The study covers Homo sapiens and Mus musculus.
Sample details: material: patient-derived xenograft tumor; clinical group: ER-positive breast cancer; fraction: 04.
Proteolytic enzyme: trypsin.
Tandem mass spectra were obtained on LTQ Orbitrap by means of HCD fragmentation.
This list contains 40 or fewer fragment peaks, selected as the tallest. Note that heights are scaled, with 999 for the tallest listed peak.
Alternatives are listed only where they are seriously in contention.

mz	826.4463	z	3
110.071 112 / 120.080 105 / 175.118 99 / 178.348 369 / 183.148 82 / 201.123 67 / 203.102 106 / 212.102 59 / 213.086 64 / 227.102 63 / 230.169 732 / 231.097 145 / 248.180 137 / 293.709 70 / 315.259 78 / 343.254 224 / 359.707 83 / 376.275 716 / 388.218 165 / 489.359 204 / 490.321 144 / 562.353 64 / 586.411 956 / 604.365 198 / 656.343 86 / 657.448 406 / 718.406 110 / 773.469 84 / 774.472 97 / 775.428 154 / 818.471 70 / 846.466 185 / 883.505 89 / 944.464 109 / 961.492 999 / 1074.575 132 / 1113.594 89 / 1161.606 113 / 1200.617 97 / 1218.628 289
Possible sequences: no peptide assigned